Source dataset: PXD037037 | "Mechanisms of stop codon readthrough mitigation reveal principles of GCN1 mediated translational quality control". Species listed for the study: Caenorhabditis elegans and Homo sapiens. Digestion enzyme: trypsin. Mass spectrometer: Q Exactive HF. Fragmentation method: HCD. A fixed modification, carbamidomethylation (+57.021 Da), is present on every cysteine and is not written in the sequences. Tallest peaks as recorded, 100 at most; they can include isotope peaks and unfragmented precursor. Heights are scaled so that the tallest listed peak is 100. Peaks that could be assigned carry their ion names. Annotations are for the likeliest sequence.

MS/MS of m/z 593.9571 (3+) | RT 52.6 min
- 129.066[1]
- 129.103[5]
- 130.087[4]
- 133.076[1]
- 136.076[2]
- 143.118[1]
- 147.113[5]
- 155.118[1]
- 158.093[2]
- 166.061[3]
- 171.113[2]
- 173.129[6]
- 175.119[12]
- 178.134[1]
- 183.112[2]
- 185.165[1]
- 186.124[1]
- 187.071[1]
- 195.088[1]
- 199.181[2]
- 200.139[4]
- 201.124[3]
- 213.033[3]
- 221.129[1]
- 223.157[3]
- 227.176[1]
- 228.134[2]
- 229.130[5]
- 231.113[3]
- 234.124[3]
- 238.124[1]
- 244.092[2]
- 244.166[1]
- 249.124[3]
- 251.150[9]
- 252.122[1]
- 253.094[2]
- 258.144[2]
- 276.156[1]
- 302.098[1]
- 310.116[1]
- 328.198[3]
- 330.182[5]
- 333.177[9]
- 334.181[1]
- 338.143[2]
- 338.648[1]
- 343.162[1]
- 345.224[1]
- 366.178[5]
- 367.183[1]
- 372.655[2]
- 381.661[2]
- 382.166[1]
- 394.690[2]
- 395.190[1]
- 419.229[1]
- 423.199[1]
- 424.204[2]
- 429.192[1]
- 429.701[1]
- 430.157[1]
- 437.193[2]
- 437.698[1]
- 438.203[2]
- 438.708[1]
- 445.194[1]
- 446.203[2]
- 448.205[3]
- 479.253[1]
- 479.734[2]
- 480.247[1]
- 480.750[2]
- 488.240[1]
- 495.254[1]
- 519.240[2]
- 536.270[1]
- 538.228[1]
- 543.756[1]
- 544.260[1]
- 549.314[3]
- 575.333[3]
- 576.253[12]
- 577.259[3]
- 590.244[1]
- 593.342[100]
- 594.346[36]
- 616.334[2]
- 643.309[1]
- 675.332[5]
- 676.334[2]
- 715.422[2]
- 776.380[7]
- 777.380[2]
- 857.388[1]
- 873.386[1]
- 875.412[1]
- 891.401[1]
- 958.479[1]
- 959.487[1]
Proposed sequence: no peptide assigned
Precursor neutral mass: 1778.849 Da